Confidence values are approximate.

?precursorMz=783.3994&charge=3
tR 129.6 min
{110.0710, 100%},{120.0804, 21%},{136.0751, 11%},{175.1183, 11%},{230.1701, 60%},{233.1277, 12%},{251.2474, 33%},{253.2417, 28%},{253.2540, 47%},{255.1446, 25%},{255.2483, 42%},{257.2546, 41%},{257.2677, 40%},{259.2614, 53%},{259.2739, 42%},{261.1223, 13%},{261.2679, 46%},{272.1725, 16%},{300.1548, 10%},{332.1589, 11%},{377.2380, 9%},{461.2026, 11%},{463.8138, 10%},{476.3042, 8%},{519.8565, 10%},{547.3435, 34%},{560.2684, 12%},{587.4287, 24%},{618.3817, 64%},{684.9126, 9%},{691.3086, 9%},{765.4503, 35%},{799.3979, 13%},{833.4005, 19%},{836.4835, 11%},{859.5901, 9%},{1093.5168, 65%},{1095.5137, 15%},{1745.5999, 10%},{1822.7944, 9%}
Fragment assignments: 120.0804: F immonium, 175.1183: y1, 230.1701: whole tag, 255.1446: y2-NH3, 272.1725: y2, 377.2380: b1, 476.3042: b2, 547.3435: b3, 618.3817: b4, 765.4503: b5, 799.3979: y8, 836.4835: b6
Candidates: {"(tmt)-FVAAFAQANEGDVSPNTAGPR": "90%"}
Modified residues: a TMT 6/10/11-plex tag on the N-terminus | Monoisotopic mass: 2347.1760 Da | Precursor mass error: +0.2 ppm | From protein: Neutral ceramidase (MGAL_10B062732, A0A8B6BSA5) | Neutral mass: 2347.176 Da | Stretches of unproven order: Q7-V13, S14-G19

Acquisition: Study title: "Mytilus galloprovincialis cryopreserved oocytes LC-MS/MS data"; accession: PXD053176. The analysed material came from Mytilus galloprovincialis. The sample: material: oocytes; multiplexed conditions: seawater control, DMSO 1.5 M, ethylene glycol 1.5 M, each cryoprotectant with flash freezing or monitored slow freezing; fraction: 5. Protease used: trypsin. Spectra were acquired on LTQ Orbitrap Elite.